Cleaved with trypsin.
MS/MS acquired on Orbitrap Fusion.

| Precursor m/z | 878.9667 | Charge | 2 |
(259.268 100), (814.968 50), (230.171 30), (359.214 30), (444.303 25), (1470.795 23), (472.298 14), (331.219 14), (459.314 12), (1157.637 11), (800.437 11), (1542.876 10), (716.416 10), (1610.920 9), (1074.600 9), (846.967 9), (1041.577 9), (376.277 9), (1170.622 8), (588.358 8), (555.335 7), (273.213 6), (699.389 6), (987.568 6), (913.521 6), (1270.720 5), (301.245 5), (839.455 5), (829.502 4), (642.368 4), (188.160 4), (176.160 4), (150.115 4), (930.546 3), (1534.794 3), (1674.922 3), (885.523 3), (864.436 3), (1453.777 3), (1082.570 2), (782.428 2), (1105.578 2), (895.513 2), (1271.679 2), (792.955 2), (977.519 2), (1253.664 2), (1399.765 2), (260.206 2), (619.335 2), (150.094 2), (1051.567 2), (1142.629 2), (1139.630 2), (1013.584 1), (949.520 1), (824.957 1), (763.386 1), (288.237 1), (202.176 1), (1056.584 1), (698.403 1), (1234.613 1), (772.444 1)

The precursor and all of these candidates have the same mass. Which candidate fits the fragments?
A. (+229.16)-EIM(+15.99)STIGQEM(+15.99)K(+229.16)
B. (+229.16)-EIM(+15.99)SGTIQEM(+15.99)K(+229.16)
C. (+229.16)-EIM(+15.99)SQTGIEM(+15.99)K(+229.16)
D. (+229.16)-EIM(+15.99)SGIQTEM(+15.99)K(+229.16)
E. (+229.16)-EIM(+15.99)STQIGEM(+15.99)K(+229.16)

Choose B, (+229.16)-EIM(+15.99)SGTIQEM(+15.99)K(+229.16). Count of matched b and y ions: 8 for A, 10 for B, 7 for C, 8 for D and 7 for E.

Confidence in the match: confident
Fragment matches: y1 = 376.28, y7 = 1051.57, b1 = 359.21, b2 = 472.30, b3 = 619.34, b5 = 763.39, b6 = 864.44, b7 = 977.52, b8 = 1105.58, b9 = 1234.61, y2-64 = 459.31, y3-64 = 588.36, y4-64 = 716.42, y5-64 = 829.50, y6-64 = 930.55, y7-64 = 987.57, y8-64 = 1074.60, b3-64 = 555.34, b4-64 = 642.37, b5-64 = 699.39, b6-64 = 800.44, b7-64 = 913.52, b8-64 = 1041.58, b9-64 = 1170.62, a1 = 331.22, a2 = 444.30, a7 = 949.52, p-64(2+) = 846.97, cleaved tag = 230.17